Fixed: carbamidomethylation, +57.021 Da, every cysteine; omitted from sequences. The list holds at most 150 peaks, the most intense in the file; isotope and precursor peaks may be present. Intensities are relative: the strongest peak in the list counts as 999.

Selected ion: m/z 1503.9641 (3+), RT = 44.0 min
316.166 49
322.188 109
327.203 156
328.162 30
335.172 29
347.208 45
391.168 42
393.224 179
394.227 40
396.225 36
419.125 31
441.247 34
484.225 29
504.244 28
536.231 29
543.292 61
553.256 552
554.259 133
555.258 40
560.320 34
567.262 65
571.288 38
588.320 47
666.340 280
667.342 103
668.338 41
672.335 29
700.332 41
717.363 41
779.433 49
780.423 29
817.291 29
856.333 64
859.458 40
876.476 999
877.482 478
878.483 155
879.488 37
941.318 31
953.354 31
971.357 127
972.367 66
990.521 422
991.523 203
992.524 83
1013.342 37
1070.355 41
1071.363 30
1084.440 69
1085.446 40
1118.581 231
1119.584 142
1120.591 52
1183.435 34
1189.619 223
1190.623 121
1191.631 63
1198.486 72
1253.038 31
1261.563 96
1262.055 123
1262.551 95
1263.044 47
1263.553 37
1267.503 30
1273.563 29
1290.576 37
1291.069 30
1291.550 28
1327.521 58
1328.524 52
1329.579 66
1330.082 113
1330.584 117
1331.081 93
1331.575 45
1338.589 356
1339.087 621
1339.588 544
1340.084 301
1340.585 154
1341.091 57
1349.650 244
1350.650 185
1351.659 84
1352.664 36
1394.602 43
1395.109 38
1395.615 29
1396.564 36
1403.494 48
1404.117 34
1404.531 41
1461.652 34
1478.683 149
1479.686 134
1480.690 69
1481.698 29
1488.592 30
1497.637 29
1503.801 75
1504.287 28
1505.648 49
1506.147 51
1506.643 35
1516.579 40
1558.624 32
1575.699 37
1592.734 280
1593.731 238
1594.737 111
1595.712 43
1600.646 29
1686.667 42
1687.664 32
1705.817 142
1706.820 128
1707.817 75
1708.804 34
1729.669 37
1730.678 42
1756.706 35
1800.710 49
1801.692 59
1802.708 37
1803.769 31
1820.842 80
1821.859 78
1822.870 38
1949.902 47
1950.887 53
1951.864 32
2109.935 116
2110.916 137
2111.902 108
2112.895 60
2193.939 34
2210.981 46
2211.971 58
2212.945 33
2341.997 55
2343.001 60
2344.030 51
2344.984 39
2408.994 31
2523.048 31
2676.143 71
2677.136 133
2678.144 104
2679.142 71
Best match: no reliable match

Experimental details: Sample species: Sus scrofa domesticus. Conditions of this sample: material: decellularized heart extracellular matrix hydrogel. The protease used was trypsin. Fragmentation: HCD; instrument: Q Exactive HF.